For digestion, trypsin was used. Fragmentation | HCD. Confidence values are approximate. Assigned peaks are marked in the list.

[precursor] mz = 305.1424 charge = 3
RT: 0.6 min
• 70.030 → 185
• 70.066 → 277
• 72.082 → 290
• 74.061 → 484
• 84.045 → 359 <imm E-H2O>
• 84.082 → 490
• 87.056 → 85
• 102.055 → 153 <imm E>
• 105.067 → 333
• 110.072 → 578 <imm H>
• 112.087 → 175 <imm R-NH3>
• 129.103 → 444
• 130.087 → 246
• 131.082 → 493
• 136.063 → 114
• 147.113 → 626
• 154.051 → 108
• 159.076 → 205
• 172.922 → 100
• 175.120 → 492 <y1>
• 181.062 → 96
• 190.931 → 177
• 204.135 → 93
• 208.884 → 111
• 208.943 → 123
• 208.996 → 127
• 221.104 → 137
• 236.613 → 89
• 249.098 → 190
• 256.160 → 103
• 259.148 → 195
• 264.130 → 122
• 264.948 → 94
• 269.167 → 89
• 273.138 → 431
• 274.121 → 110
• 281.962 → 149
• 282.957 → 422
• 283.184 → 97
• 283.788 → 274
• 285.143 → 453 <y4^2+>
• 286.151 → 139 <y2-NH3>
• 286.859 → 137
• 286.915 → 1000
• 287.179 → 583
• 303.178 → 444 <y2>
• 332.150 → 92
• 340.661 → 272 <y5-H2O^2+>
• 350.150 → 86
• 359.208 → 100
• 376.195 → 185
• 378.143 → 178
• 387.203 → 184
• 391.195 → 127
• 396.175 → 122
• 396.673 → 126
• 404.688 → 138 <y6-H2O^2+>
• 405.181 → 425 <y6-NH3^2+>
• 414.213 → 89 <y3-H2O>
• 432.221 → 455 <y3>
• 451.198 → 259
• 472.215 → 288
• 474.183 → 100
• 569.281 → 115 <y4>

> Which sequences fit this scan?
SQEHEQR (confidence 95%)

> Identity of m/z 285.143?
The peak at m/z 285.143 is the ion y4^2+, which here means the last 4 residues (HEQR), charge 2+.

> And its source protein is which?
Cytoskeleton-associated protein 4 (CKAP4, Q07065), residues 441 to 447.

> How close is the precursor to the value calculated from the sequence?
We calculate m/z 305.1423, so the error is +0.5 ppm.